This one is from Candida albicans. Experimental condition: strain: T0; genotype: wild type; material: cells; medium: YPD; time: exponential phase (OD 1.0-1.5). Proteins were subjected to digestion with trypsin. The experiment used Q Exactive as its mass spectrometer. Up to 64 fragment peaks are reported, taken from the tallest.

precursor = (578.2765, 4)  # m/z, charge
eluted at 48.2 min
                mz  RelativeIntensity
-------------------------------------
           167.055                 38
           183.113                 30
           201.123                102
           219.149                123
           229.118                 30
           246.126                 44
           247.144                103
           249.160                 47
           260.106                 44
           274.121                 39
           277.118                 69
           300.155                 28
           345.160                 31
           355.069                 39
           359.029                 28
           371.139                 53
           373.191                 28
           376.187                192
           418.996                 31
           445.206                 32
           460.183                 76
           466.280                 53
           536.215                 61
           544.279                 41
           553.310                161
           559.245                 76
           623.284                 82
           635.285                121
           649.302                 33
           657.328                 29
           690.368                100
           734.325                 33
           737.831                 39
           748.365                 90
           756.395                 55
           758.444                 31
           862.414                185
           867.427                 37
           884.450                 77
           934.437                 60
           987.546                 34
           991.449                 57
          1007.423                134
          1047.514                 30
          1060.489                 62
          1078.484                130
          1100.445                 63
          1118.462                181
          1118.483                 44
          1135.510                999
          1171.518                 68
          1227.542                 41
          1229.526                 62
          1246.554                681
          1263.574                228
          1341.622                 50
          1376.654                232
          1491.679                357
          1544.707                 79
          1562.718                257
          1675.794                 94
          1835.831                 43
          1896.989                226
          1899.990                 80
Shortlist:
1) VFEVC(cam)LADLQGSED(cam)HSYRK, 0.80
Precursor neutral mass: 2309.077 Da
Assignments: 201.123 int EV-CO, 219.149 a2, 229.118 int EV, 246.126 int C(cam)L-CO, 247.144 b2, 260.106 int VC(cam), 274.121 int C(cam)L, 277.118 int FE, 300.155 int LAD, 345.160 int C(cam)LA, 373.191 int VC(cam)L, 376.187 b3, 460.183 int C(cam)LAD, 466.280 y3, 536.215 int FEVC(cam), 553.310 y4, 623.284 y10-H2O++, 635.285 b5, 690.368 y5, 737.831 y12-NH3++, 748.365 b6, 862.414 y6, 934.437 b8, 991.449 y7, 1047.514 b9, 1060.489 y8-H2O, 1078.484 y8, 1118.483 y9-NH3, 1135.510 y9, 1246.554 y10-NH3, 1263.574 y10, 1376.654 y11, 1491.679 y12, 1544.707 y13-H2O, 1562.718 y13, 1675.794 y14, 1835.831 y15